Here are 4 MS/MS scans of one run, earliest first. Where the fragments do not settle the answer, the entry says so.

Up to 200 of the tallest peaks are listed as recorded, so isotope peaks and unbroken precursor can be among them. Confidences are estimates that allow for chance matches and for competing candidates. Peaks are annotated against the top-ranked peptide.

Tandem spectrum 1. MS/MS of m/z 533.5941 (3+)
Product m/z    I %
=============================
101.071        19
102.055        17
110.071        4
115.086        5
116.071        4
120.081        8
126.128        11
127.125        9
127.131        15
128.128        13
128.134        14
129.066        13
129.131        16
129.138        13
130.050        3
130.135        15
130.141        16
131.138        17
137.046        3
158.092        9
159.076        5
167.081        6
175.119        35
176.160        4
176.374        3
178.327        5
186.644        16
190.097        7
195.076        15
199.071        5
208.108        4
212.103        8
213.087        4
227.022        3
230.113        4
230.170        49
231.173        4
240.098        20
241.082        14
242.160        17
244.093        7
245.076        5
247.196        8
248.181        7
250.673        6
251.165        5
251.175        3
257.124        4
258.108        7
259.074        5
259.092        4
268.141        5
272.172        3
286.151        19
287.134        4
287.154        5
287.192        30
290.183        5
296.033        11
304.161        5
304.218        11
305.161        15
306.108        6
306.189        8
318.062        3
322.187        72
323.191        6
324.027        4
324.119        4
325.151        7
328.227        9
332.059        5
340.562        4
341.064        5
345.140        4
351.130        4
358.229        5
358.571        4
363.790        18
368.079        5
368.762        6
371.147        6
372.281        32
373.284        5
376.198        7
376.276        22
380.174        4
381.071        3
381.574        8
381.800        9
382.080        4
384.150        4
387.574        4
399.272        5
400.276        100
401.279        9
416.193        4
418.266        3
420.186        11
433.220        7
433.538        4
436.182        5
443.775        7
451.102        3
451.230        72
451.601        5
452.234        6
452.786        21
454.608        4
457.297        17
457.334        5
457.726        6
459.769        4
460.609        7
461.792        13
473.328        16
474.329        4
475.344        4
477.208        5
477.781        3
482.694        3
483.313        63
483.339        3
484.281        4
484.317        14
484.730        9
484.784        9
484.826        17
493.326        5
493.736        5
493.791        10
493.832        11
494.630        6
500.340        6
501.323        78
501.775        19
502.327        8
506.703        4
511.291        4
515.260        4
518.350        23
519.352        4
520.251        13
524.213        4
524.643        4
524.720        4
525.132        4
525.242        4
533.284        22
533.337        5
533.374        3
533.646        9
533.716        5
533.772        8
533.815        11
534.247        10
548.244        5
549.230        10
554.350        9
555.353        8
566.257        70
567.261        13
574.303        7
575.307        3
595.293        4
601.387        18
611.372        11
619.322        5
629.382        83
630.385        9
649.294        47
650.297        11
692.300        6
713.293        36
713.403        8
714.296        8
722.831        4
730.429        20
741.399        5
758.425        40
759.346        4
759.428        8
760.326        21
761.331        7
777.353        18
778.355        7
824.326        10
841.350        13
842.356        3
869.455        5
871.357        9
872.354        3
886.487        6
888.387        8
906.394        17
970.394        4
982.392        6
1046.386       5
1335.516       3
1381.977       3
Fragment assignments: 175.119 [y1+ +R] | 322.187 [y2+ +F] | 451.230 [y3+ +E] | 566.257 [y4+ +N(+0.98)] | 713.293 [y5+ +M(+15.99)] | 841.350 [y6+ +Q] | 970.394 [y7+ +E] | 287.192 [b1+ +(+229.16)-G] | 400.276 [b2+ +I] | 501.323 [b3+ +T] | 629.382 [b4+ +Q] | 758.425 [b5+ +E] | 886.487 [b6+ +Q] | 158.092 [y1-NH3+] | 305.161 [y2-NH3+] | 433.220 [y3-H2O+] | 548.244 [y4-H2O+] | 549.230 [y4-NH3+] | 649.294 [y5-CH4SO+] | 777.353 [y6-CH4SO+] | 824.326 [y6-NH3+] | 906.394 [y7-CH4SO+] | 483.313 [b3-H2O+] | 611.372 [b4-H2O+] | 741.399 [b5-NH3+] | 869.455 [b6-NH3+] | 372.281 [a2+] | 473.328 [a3+] | 601.387 [a4+] | 730.429 [a5+] | 212.103 [TQ-H2O internal] | 230.113 [TQ internal] | 240.098 [QE-H2O internal] | 245.076 [N(+0.98)E internal] | 258.108 [QE internal] | 101.071 [Q immonium] | 102.055 [E immonium] | 120.081 [F immonium] | 230.170 [cleaved tag] | 126.128 [reporter] | 127.125 [reporter] | 127.131 [reporter] | 128.128 [reporter] | 128.134 [reporter] | 129.131 [reporter] | 129.138 [reporter] | 130.135 [reporter] | 130.141 [reporter] | 131.138 [reporter] | 231.173 [cleaved tag isotope] | 323.191 [y2+ isotope] | 373.284 [a2+ isotope] | 401.279 [b2+ isotope] | 452.234 [y3+ isotope] | 474.329 [a3+ isotope] | 484.317 [b3-H2O+ isotope] | 502.327 [b3+ isotope] | 567.261 [y4+ isotope] | 630.385 [b4+ isotope] | 650.297 [y5-CH4SO+ isotope] | 714.296 [y5+ isotope] | 759.428 [b5+ isotope] | 778.355 [y6-CH4SO+ isotope] | 842.356 [y6+ isotope]
Call: (+229.16)-GITQEQM(+15.99)N(+0.98)EFR 0.99
Chemical formula: C64[13C]4H108N17[15N]O24S
Cleavages seen: 10 of 10
Measured neutral mass: 1597.760 Da

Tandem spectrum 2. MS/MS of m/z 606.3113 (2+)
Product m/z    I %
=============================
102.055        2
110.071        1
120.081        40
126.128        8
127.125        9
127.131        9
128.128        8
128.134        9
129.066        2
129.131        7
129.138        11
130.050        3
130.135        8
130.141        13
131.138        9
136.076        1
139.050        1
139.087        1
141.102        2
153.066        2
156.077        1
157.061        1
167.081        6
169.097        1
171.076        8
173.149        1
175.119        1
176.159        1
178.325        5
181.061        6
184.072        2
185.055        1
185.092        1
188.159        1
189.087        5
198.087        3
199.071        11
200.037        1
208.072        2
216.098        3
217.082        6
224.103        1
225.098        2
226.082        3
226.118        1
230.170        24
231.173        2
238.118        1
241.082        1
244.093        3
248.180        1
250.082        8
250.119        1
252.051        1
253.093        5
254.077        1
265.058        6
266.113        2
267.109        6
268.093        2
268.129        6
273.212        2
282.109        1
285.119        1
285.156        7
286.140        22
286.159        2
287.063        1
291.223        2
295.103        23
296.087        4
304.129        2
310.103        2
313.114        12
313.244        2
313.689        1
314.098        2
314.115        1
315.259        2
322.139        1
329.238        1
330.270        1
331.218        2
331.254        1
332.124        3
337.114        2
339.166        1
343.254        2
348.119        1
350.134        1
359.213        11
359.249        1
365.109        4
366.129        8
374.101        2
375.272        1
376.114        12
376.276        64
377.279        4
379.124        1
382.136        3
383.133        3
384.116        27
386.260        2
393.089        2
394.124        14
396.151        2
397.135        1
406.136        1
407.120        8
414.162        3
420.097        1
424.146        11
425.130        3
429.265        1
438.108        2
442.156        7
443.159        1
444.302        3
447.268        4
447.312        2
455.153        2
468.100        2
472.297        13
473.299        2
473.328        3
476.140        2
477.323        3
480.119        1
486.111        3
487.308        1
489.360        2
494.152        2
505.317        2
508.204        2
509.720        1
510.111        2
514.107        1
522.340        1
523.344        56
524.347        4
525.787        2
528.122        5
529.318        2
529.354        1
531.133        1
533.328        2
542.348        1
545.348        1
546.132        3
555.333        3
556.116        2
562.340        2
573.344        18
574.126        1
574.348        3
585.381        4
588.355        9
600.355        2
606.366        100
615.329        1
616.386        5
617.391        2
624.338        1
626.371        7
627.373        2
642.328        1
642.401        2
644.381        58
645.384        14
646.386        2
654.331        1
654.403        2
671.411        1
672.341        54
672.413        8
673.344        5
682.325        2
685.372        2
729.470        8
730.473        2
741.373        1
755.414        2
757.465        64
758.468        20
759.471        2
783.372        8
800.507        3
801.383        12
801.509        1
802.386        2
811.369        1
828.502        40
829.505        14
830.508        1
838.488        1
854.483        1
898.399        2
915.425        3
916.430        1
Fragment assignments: 287.063 [y2+ +S(+79.97)T] | 384.116 [y3+ +P] | 455.153 [y4+ +A] | 359.213 [b1+ +(+229.16)-E] | 472.297 [b2+ +I] | 573.344 [b3+ +T] | 644.381 [b4+ +A] | 757.465 [b5+ +L] | 828.502 [b6+ +A] | 102.055 [y1-H2O+] | 189.087 [y2-H3PO4+] | 286.140 [y3-H3PO4+] | 555.333 [b3-H2O+] | 626.371 [b4-H2O+] | 331.218 [a1+] | 444.302 [a2+] | 545.348 [a3+] | 616.386 [a4+] | 729.470 [a5+] | 800.507 [a6+] | 230.170 [cleaved tag] | 126.128 [reporter] | 127.125 [reporter] | 127.131 [reporter] | 128.128 [reporter] | 128.134 [reporter] | 129.131 [reporter] | 129.138 [reporter] | 130.135 [reporter] | 130.141 [reporter] | 131.138 [reporter] | 231.173 [cleaved tag isotope] | 473.299 [b2+ isotope] | 574.348 [b3+ isotope] | 617.391 [a4+ isotope] | 627.373 [b4-H2O+ isotope] | 645.384 [b4+ isotope] | 646.386 [b4+ 2nd isotope] | 730.473 [a5+ isotope] | 758.468 [b5+ isotope] | 759.471 [b5+ 2nd isotope] | 801.509 [a6+ isotope] | 829.505 [b6+ isotope] | 830.508 [b6+ 2nd isotope]
Call: (+229.16)-EITALAPS(+79.97)T 0.65; (+229.16)-EITALAPST(+79.97) 0.30
Same sequence; the site is what is uncertain.
Measured neutral mass: 1210.608 Da

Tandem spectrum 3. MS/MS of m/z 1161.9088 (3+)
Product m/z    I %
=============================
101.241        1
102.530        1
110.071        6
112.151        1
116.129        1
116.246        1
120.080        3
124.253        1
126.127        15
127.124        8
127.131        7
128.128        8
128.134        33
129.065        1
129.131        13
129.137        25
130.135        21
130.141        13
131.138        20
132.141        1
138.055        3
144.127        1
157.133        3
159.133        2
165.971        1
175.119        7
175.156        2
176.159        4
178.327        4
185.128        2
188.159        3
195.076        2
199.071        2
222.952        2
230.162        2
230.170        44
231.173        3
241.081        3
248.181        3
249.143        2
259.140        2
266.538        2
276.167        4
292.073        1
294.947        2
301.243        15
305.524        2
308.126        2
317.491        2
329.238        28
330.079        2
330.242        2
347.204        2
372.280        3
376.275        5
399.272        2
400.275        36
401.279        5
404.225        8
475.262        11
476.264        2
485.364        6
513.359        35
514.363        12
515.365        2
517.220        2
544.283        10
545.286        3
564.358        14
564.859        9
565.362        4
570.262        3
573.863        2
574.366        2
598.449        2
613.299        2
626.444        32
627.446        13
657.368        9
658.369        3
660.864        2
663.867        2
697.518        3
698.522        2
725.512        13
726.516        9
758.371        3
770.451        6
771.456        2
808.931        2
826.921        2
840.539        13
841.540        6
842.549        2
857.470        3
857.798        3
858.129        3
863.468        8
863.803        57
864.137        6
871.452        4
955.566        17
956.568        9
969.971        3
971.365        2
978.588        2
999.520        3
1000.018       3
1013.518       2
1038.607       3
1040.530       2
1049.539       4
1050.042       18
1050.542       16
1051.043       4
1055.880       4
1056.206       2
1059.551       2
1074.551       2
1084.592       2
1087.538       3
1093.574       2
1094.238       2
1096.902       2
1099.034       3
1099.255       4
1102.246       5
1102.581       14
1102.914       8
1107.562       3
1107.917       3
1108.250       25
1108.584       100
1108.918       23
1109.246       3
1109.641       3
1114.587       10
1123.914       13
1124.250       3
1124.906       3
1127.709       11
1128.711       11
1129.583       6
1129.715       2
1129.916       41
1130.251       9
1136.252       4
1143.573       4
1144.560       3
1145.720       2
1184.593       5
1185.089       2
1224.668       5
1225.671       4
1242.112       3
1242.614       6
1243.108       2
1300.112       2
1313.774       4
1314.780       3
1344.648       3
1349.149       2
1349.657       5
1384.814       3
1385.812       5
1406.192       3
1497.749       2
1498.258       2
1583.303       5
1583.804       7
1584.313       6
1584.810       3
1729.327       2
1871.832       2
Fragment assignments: 175.119 [y1+ +R] | 276.167 [y2+ +T] | 347.204 [y3+ +A] | 404.225 [y4+ +G] | 475.262 [y5+ +A] | 1145.720 [y9+] | 770.451 [y13++] | 329.238 [b1+ +(+229.16)-V] | 400.275 [b2+ +A] | 513.359 [b3+ +I] | 626.444 [b4+ +L] | 725.512 [b5+ +V] | 840.539 [b6+ +D] | 955.566 [b7+ +D] | 259.140 [y2-NH3+] | 544.283 [y6-H2O+] | 657.368 [y7-H2O+] | 1127.709 [y9-H2O+] | 564.358 [y9-H2O++] | 1313.774 [y11-H2O+] | 1384.814 [y12-H2O+] | 301.243 [a1+] | 372.280 [a2+] | 485.364 [a3+] | 598.449 [a4+] | 697.518 [a5+] | 110.071 [H immonium] | 230.170 [cleaved tag] | 126.127 [reporter] | 127.124 [reporter] | 127.131 [reporter] | 128.128 [reporter] | 128.134 [reporter] | 129.131 [reporter] | 129.137 [reporter] | 130.135 [reporter] | 130.141 [reporter] | 131.138 [reporter] | 132.141 [reporter isotope] | 231.173 [cleaved tag isotope] | 330.242 [b1+ isotope] | 401.279 [b2+ isotope] | 476.264 [y5+ isotope] | 514.363 [b3+ isotope] | 515.365 [b3+ 2nd isotope] | 545.286 [y6-H2O+ isotope] | 564.859 [y9-H2O++ isotope] | 565.362 [y9-H2O++ 2nd isotope] | 627.446 [b4+ isotope] | 658.369 [y7-H2O+ isotope] | 698.522 [a5+ isotope] | 726.516 [b5+ isotope] | 841.540 [b6+ isotope] | 842.549 [b6+ 2nd isotope] | 956.568 [b7+ isotope] | 1128.711 [y9-H2O+ isotope] | 1129.715 [y9-H2O+ 2nd isotope] | 1314.780 [y11-H2O+ isotope] | 1385.812 [y12-H2O+ isotope]
Call: (+229.16)-VAILVDDMADTC(+45.99)GTIC(+45.99)HAADK(+229.16)LLSAGATR via the M+2 peak 0.99
Chemical formula: C140[13C]8H251N37[15N]2O46S5
Cleavages seen: 14 of 28
Measured neutral mass: 3482.705 Da (M+2 peak)

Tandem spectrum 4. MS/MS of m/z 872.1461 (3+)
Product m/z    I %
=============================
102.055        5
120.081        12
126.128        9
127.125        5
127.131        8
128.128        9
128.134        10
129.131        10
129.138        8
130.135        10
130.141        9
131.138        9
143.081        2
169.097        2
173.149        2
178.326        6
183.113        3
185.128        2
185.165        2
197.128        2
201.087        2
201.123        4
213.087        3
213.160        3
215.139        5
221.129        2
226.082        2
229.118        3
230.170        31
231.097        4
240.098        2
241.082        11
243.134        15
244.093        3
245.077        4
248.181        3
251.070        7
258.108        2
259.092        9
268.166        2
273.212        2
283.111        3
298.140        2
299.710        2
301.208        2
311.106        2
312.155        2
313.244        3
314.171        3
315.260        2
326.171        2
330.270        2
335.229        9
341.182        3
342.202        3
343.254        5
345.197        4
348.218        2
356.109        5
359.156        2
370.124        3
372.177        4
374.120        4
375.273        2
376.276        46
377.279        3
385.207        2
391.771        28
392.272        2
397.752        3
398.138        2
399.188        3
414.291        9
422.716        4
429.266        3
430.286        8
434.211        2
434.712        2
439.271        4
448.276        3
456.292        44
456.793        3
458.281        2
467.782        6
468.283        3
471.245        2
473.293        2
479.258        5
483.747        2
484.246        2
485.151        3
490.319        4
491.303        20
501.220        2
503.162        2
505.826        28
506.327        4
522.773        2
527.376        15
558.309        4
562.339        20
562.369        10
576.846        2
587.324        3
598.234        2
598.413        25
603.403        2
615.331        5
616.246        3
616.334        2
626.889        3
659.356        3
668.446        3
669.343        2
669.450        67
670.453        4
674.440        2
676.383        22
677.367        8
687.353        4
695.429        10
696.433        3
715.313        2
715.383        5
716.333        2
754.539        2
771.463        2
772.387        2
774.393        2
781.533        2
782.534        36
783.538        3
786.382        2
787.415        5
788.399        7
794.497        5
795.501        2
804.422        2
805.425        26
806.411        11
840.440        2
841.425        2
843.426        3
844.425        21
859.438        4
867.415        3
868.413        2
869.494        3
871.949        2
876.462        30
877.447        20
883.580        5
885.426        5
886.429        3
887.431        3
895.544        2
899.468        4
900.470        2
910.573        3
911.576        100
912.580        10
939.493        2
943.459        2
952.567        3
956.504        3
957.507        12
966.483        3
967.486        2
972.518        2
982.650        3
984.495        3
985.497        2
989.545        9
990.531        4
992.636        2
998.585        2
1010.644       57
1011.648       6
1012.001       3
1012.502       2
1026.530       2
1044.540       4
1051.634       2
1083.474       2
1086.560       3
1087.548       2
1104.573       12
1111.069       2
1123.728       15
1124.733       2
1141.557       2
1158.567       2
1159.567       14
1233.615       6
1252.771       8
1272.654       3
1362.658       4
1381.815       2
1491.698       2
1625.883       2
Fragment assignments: 376.276 [y1+ +K(+229.16)] | 491.303 [y2+ +D] | 562.339 [y3+ +A] | 676.383 [y4+ +N] | 805.425 [y5+ +E] | 876.462 [y6+ +A] | 989.545 [y7+ +L] | 1104.573 [y8+ +N(+0.98)] | 1233.615 [y9+ +E] | 1362.658 [y10+ +E] | 1491.698 [y11+ +E] | 1044.540 [y17++] | 343.254 [b1+ +(+229.16)-I] | 414.291 [b2+ +A] | 527.376 [b3+ +I] | 598.413 [b4+ +A] | 669.450 [b5+ +A] | 782.534 [b6+ +L] | 911.576 [b7+ +E] | 1010.644 [b8+ +V] | 1123.728 [b9+ +L] | 1252.771 [b10+ +E] | 1381.815 [b11+ +E] | 1625.883 [b13+ +EN(+0.98)] | 473.293 [y2-H2O+] | 659.356 [y4-NH3+] | 787.415 [y5-H2O+] | 788.399 [y5-NH3+] | 859.438 [y6-NH3+] | 972.518 [y7-NH3+] | 1086.560 [y8-H2O+] | 1087.548 [y8-NH3+] | 843.426 [y13-H2O++] | 992.636 [b8-H2O+] | 315.260 [a1+] | 754.539 [a6+] | 883.580 [a7+] | 982.650 [a8+] | 143.081 [AA internal] | 185.128 [AI internal] | 185.165 [VL-CO internal] | 201.087 [AE internal] | 201.123 [EV-CO internal] | 213.160 [VL internal] | 215.139 [LE-CO internal] | 226.082 [EN-H2O internal] | 229.118 [EV internal] | 231.097 [EE-CO internal] | 241.082 [EE-H2O internal] | 243.134 [LE internal] | 244.093 [EN internal] | 245.077 [EN(+0.98) internal] | 259.092 [EE internal] | 314.171 [ALE internal] | 342.202 [LEV internal] | 356.109 [EEN(+0.98)-H2O internal] | 372.177 [LEE internal] | 374.120 [EEN(+0.98) internal] | 385.207 [AALE internal] | 471.245 [EVLE internal] | 501.220 [LEEE internal] | 503.162 [EEEN(+0.98) internal] | 102.055 [E immonium] | 230.170 [cleaved tag] | 126.128 [reporter] | 127.125 [reporter] | 127.131 [reporter] | 128.128 [reporter] | 128.134 [reporter] | 129.131 [reporter] | 129.138 [reporter] | 130.135 [reporter] | 130.141 [reporter] | 131.138 [reporter] | 377.279 [y1+ isotope] | 670.453 [b5+ isotope] | 783.538 [b6+ isotope] | 912.580 [b7+ isotope] | 1011.648 [b8+ isotope] | 1124.733 [b9+ isotope]
Call: (+229.16)-IAIAALEVLEEEN(+0.98)LAENADK(+229.16) 0.85; (+229.16)-IAIAALEVLEEENLAEN(+0.98)ADK(+229.16) 0.05
Same sequence; the site is what is uncertain.
Chemical formula: C109[13C]8H194N24[15N]2O40
Cleavages seen: 19 of 19
Measured neutral mass: 2613.416 Da

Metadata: Sample origin: Mus musculus. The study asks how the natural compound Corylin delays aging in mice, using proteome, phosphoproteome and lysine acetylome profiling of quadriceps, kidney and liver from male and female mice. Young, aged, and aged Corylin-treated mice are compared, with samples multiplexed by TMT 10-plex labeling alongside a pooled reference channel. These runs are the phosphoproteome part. Sample details: strain: C57BL/6J; material: quadriceps muscle; extract: TiO2 phosphopeptide enrichment (acetyl-lysine flow-through); sex: male; mixed groups: young, aged, aged + Corylin, pooled reference. The digest was prepared with trypsin. Which instrument? Orbitrap Fusion Lumos.